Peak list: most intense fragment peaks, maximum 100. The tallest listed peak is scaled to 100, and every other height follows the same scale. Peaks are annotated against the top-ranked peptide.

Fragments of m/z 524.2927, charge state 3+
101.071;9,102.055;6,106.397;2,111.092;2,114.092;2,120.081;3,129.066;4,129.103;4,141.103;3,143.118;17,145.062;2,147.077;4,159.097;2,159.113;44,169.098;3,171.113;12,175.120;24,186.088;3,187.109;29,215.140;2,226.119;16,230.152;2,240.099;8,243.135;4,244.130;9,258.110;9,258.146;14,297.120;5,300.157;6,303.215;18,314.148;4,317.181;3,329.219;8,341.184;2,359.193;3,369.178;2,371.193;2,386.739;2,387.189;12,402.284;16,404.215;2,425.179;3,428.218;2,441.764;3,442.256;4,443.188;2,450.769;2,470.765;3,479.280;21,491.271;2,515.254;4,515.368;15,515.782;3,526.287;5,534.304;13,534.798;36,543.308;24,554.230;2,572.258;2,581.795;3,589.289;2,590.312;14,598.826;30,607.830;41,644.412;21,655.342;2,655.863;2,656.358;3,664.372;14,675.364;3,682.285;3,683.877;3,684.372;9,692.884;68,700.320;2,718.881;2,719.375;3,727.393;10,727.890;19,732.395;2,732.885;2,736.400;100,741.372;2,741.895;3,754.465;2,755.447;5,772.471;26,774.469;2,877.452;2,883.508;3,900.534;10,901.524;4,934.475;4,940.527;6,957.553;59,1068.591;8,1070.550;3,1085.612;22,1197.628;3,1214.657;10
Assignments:
175.120 y(1)
303.215 y(2)
402.284 y(3)
515.368 y(4)
644.412 y(5)
772.471 y(6)
386.739 y(6)^2+
900.534 y(7)
450.769 y(7)^2+
957.553 y(8)
479.280 y(8)^2+
1085.612 y(9)
543.308 y(9)^2+
1214.657 y(10)
607.830 y(10)^2+
664.372 y(11)^2+
692.884 y(12)^2+
736.400 y(13)^2+
491.271 y(13)^3+
187.109 b(2)
244.130 b(3)
754.465 y(6)-18
755.447 y(6)-17
883.508 y(7)-17
441.764 y(7)-18^2+
442.256 y(7)-17^2+
940.527 y(8)-17
470.765 y(8)-17^2+
1068.591 y(9)-17
534.304 y(9)-18^2+
534.798 y(9)-17^2+
1197.628 y(10)-17
598.826 y(10)-18^2+
655.863 y(11)-17^2+
683.877 y(12)-18^2+
684.372 y(12)-17^2+
727.393 y(13)-18^2+
727.890 y(13)-17^2+
169.098 b(2)-18
226.119 b(3)-18
159.113 a(2)
143.118 GL-28 internal
145.062 SG internal
171.113 GL internal
186.088 QG internal
215.140 LE-28 internal
240.099 EQ-18 internal
243.135 LE internal
258.110 EQ internal
258.146 SGL internal
300.157 GLE internal
314.148 QGQ internal
371.193 LEQ internal
387.189 SGLE internal
428.218 GLEQ internal
443.188 EQGQ internal
101.071 Imm-Q
102.055 Imm-E
Best match: VSGLEQGQQELVKR
Certainty: very strong
Monoisotopic mass: 1569.8475 Da
Backbone bonds with an ion: 13 of 13
Source protein: Chromosome partition protein Smc (SAMN02745219_02459, A0A1M6IZG0)
Position in protein: 118-131

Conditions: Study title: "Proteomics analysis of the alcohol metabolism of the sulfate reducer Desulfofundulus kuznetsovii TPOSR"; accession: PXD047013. The biological material was derived from Desulfofundulus sp. TPOSR. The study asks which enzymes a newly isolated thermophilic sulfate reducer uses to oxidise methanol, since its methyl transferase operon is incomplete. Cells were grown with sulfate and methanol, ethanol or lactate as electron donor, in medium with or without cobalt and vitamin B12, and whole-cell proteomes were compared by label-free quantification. Sample details: strain: TPOSR (DSM 110707); genome: GCF_011393055.1; material: cells; treatment: lactate (20 mM) as electron donor; time: mid-exponential phase. Digest: trypsin. Instrument = Orbitrap Exploris 480; fragmentation = HCD.